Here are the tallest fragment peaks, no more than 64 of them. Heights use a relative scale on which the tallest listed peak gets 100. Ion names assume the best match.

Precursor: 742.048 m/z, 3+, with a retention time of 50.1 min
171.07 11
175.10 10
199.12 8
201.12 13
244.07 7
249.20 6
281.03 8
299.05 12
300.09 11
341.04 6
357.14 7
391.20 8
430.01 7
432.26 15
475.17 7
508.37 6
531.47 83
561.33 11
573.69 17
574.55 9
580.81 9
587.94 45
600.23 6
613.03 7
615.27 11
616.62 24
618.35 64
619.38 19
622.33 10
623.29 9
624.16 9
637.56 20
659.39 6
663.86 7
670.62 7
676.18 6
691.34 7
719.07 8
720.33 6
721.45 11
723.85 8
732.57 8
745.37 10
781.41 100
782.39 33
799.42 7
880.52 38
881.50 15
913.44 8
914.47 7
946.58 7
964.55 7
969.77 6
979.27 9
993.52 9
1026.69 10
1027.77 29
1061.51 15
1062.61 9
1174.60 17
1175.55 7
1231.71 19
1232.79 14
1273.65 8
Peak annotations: 175.10 (y_1), 432.26 (y_4), 561.33 (y_5), 618.35 (y_6), 781.41 (y_7), 391.20 (y_7++), 880.52 (y_8), 993.52 (y_9), 979.27 (y_17++), 1027.77 (y_18++), 171.07 (b_2), 1231.71 (b_11), 616.62 (b_11++), 244.07 (y_2-H2O), 622.33 (b_6-H2O), 663.86 (b_12-H2O++), 619.38 (y_6 iso1), 782.39 (y_7 iso1), 881.50 (y_8 iso1), 1232.79 (b_11 iso1)
Proposed sequence: VAPPFKEAEFDIVYGEGISR (confidence 99%)
Elemental formula: C103H154N24O31
Calculated mass: 2223.1212 Da
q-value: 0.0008
Neutral mass: 2223.122 Da

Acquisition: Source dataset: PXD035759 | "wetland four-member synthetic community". Conditions of this sample: organism: Ruminiclostridium cellulolyticum + Desulfovibrio vulgaris + Methanospirillum hungatei + Methanosaeta concilii; strain: H10 + Hildenborough + JF-1 + GP6; material: cells (quad-culture cell pellet); medium: modified VM medium with 10 g/L cellulose. Enzymatic digestion was performed using trypsin. Note that the data were acquired on LTQ Orbitrap Elite with HCD fragmentation. The fragment scans are low resolution (about ±0.5 m/z).